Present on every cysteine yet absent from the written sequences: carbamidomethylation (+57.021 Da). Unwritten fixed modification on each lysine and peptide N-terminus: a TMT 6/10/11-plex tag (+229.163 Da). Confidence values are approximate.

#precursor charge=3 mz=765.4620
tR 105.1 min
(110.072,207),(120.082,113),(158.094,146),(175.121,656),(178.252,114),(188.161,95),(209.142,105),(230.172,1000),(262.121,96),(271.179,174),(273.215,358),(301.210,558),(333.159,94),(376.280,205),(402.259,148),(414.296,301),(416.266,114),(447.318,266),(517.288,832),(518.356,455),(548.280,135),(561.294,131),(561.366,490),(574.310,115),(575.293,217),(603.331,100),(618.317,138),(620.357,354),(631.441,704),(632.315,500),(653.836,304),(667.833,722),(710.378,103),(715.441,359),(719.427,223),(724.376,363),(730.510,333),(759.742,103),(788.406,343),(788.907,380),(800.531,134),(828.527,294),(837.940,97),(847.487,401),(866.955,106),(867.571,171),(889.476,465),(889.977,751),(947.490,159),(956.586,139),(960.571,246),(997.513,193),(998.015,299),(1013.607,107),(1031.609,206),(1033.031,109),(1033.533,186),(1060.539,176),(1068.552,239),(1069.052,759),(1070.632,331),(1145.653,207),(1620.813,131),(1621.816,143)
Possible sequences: {"AIFPGIQGGPLM(+15.99)HVIAAK": "99%"}
PTMs: oxidation on M12; Elemental formula: C101[13C]8H178N24[15N]2O25S; Calculated monoisotopic mass: 2293.3386 Da; Explained intensity: 36%; Cleavages seen: 14 of 17; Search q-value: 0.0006; Protein: Serine hydroxymethyltransferase (glyA, B8FZ69); Residues: 253-270; Neutral mass: 2293.364 Da
Fragment annotation: 230.172 -> whole tag, 631.441 -> y4, 301.210 -> b1, 561.366 -> b3, 518.356 -> y3, 715.441 -> b5, 273.215 -> a1, 730.510 -> y5, 1070.632 -> b9, 414.296 -> b2, 828.527 -> b6, 447.318 -> y2, 110.072 -> imm H, 376.280 -> y1, 867.571 -> y6, 956.586 -> b7, 800.531 -> a6, 120.082 -> imm F, 1013.607 -> b8

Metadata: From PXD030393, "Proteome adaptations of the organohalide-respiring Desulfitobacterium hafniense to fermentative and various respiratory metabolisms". The sample was prepared from Desulfitobacterium hafniense DCB-2. The sample: strain: DCB-2; material: cells; extract: OFF-Gel peptide fraction; fraction: 12. Proteins were cut into peptides with trypsin. Tandem mass spectra were obtained on Orbitrap Fusion Lumos by means of HCD fragmentation.